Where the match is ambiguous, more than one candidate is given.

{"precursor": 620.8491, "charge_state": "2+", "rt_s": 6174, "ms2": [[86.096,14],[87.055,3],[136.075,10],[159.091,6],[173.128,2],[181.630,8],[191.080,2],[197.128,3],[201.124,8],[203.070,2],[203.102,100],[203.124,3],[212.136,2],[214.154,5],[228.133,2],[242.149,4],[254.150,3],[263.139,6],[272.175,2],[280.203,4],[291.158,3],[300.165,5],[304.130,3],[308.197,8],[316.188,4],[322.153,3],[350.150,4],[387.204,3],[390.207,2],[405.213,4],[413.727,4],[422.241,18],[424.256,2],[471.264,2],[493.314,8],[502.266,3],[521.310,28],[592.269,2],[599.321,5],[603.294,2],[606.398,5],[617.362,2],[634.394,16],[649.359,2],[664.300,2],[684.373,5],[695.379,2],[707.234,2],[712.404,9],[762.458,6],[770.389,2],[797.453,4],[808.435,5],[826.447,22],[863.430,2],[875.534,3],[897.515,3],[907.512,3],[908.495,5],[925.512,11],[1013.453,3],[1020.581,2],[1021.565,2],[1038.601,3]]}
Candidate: QIYPPINVLPS (confident)
Elemental formula: C59H93N13O16
Calculated monoisotopic mass: 1239.6863 Da
Precursor mass error: -2.2 ppm
Share of listed intensity explained: 71%
Backbone bonds with an ion: 8 of 10
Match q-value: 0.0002
Peptide ends: one end was not made by the enzyme
Order taken from the database: Q1-I2, P10-S11
Labelled peaks:
imm. L/I: 86.096
imm. N: 87.055
imm. Y: 136.075
y2: 203.102
a2: 214.154
int IN: 228.133
b2: 242.149
int PPI: 308.197
y3: 316.188
b3-H2O: 387.204
b3: 405.213
int PPIN: 422.241
int PINV: 424.256
int IYPP: 471.264
b4: 502.266
int PPINV: 521.310
b5: 599.321
int PPINVL: 634.394
b6-NH3: 695.379
b6: 712.404
b7-H2O: 808.435
b7: 826.447
a8: 897.515
b8-H2O: 907.512
b8-NH3: 908.495
b8: 925.512
b9-H2O: 1020.581
b9-NH3: 1021.565
b9: 1038.601

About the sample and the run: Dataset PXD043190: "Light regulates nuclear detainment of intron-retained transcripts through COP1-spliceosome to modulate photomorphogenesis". Species sampled: Arabidopsis thaliana. Conditions of this sample: genotype: DCS2 overexpression (YFP tag); treatment: immunoprecipitation bait DCS2 (YFP tag). The peptides come from proteins digested with trypsin. Spectra were recorded on Orbitrap Fusion using HCD fragmentation.